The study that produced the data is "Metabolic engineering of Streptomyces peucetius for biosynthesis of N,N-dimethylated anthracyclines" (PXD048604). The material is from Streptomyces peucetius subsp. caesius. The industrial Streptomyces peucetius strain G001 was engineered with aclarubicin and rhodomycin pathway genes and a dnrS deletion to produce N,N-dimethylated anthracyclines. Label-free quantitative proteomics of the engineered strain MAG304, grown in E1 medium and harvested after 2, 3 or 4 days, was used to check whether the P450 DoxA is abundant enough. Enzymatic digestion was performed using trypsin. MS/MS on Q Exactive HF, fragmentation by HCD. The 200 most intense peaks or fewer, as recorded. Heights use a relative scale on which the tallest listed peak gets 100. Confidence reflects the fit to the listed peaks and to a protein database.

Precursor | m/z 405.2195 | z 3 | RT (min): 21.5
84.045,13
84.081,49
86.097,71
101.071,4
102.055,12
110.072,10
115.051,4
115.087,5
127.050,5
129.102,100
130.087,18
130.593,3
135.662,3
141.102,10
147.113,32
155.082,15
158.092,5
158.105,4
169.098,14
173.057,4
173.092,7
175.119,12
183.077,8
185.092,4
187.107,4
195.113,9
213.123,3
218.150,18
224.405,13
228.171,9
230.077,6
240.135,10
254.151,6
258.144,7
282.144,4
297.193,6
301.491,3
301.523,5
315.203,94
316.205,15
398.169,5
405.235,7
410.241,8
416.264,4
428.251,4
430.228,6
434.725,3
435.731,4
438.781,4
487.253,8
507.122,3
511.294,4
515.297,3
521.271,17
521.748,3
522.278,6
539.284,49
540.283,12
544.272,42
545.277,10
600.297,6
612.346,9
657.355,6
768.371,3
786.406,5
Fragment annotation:
  147.113 y1
  218.150 y2
  315.203 y3
  158.105 y3++
  430.228 y4
  487.253 y5
  544.272 y6
  657.355 y7
  786.406 y8
  428.251 b4
  129.102 y1-H2O
  130.087 y1-NH3
  297.193 y3-H2O
  183.077 b2-H2O
  282.144 b3-H2O
  410.241 b4-H2O
  539.284 b5-H2O
  102.055 a1
  173.092 a2
  115.051 internal GG
  141.102 internal PA-CO
  169.098 internal PA
  173.057 internal GD
  228.171 internal VK
  230.077 internal GGD
  240.135 internal KE-H2O
  258.144 internal KE
  84.045 E-H2O immonium
  84.081 K-NH3 immonium
  86.097 L/I immonium
  316.205 y3 isotope
  540.283 b5-H2O isotope
  545.277 y6 isotope
Peptide: EAVKELGGDPAK [secure]
Elemental formula: C52H88N14O19; Theoretical neutral mass: 1212.6350 Da; Intensity explained: 78%; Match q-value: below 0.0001; Organism: Streptomyces peucetius